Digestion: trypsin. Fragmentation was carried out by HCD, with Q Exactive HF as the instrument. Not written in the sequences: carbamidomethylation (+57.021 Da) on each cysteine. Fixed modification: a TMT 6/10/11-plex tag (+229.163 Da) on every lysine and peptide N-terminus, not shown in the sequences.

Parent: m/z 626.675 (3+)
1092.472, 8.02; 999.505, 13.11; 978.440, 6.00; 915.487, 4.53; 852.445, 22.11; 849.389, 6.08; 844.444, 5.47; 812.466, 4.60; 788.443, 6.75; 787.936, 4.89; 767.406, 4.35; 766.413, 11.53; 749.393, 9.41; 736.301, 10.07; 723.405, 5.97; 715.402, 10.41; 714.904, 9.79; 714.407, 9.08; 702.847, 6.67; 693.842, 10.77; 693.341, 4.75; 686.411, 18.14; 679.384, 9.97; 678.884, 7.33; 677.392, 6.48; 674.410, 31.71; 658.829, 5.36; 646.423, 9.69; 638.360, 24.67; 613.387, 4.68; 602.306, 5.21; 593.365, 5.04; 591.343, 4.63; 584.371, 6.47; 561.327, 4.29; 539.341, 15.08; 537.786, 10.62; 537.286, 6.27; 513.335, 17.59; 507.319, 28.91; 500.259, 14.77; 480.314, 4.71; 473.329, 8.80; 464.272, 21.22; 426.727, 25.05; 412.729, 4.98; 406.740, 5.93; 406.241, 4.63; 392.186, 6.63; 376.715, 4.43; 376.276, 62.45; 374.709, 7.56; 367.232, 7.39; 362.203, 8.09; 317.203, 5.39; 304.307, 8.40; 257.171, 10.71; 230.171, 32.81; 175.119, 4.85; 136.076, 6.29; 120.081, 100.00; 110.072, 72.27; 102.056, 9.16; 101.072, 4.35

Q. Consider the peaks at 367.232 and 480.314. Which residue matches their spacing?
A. That is a gap of 113.082, so it matches leucine or isoleucine (L/I) (residue mass 113.084).

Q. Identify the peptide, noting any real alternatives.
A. HINEEFLQMMK (confidence 99%)

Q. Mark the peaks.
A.
immonium F	120.08
immonium H	110.07
y1	376.28
whole tag	230.17
y2	507.32
b5²⁺	426.73
y3	638.36
b5	852.45
b6²⁺	500.26
b6	999.51
y4	766.41
y4-NH3	749.39
immonium E	102.06
b4²⁺	362.20
b1	367.23
b4	723.41
b2	480.31
immonium Q	101.07

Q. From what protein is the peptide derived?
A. Neuroserpin (Serpini1, Q9JLD2), residues 119 to 129.

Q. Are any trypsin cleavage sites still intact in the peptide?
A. No.

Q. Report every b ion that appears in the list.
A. b1, b2, b4, b5 and b6.